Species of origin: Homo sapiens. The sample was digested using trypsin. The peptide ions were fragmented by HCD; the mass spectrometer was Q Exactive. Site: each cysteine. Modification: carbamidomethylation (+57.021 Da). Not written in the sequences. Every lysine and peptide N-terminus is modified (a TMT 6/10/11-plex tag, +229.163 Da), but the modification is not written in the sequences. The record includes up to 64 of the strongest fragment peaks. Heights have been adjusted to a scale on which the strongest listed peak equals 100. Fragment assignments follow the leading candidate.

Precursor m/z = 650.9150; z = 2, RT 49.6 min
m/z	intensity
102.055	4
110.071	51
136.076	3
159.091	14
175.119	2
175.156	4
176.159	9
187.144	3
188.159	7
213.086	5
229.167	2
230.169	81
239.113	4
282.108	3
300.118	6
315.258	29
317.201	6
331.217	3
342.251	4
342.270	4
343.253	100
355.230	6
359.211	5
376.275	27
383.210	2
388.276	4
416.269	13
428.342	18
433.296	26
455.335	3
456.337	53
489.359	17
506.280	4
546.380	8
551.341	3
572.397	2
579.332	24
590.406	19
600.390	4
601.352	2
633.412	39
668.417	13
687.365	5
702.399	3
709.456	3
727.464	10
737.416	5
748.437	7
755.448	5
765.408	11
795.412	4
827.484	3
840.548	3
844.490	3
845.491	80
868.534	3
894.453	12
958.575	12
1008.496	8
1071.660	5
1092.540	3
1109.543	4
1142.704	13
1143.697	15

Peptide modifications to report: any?
Nope.

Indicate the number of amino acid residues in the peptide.
8 residues in total.

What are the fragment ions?
376.275 -> y1; 433.296 -> y2; 546.380 -> y3; 633.412 -> y4; 748.437 -> y5; 845.491 -> y6; 958.575 -> y7; 343.253 -> b1; 456.337 -> b2; 668.417 -> b4; 755.448 -> b5; 868.534 -> b6; 416.269 -> y2-NH3; 827.484 -> y6-H2O; 315.258 -> a1; 428.342 -> a2; 213.086 -> int PD; 282.108 -> int PDS-H2O; 300.118 -> int PDS; 230.169 -> whole tag

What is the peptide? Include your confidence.
LIPDSIGK, very strong
Looks chimeric with: SVYWENTLHTLK [z=3] - 489.359 -> y2; 579.332 -> b3; 590.406 -> y3; 727.464 -> y4; 765.408 -> b4; 840.548 -> y5; 894.453 -> b5; 1008.496 -> b6; 1109.543 -> b7